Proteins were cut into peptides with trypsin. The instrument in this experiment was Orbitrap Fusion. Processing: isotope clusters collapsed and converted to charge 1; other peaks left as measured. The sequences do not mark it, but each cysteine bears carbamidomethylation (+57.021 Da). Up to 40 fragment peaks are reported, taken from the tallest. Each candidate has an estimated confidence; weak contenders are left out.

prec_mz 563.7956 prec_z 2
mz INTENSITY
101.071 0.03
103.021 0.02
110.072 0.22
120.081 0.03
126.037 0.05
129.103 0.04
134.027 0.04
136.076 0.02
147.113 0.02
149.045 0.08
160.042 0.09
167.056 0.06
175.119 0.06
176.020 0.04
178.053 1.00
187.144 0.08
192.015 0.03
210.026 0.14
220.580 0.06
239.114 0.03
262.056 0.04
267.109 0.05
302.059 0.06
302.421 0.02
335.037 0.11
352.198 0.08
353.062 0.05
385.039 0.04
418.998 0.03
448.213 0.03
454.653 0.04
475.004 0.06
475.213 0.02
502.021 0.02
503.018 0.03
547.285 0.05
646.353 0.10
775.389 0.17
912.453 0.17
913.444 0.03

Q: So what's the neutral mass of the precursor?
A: By the relation M = (m/z − 1.00728) × 2, M is 1125.577 Da.

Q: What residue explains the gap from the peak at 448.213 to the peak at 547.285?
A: It works out to 99.072, which fits valine (V) (residue mass 99.068).

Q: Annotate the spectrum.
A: 175.119 -> y1; 448.213 -> y4; 547.285 -> y5; 646.353 -> y6; 775.389 -> y7; 912.453 -> y8; 352.198 -> b3; 187.144 -> a2; 110.072 -> H immonium

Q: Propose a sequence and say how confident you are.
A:
#1 TLHEVVSGER, 0.99

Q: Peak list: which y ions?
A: y1, y4, y5, y6, y7 and y8.

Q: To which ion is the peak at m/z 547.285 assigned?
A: The peak at m/z 547.285 is assigned to y5, which represents the last 5 residues (VSGER), charge 1+.

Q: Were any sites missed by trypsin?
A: Zero missed sites.